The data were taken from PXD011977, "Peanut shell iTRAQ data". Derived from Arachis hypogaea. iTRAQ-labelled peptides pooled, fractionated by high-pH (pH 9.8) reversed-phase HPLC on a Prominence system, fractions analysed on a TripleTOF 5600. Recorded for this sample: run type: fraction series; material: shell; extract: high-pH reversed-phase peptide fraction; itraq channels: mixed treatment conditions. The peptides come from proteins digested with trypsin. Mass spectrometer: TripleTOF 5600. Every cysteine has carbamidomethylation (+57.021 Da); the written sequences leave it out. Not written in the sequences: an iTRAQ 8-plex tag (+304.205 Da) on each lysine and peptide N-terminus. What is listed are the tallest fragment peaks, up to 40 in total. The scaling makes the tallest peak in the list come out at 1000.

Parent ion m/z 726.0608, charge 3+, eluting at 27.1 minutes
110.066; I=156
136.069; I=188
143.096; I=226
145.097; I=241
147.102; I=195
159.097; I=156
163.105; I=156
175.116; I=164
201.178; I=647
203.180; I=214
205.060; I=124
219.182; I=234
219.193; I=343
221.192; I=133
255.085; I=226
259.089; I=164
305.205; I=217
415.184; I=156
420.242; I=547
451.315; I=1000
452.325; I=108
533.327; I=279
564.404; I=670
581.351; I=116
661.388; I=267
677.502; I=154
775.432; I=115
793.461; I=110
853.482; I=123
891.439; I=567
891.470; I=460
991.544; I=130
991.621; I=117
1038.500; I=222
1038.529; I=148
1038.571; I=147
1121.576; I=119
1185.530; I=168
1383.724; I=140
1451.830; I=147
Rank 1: DLQDDFM(ox)GGAEIIK
Assignment confidence: 0.99
Close rivals: none in contention
PTMs: oxidation on M7; Formula: C81[13C]14H154N22[15N]2O31S; Explained intensity: 41%; Cleavages seen: 8 of 13; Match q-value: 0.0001; Protein: Tr-type G domain-containing protein (Ahy_B08g090368, A0A444Y035); Residues whose order the peaks leave open: G8-I12
Fragment assignments:
420.242 → b1
451.315 → y1
533.327 → b2
564.404 → y2
661.388 → b3
891.439 → b5
991.621 → y7
1038.500 → b6
1185.530 → b7
1383.724 → y10-NH3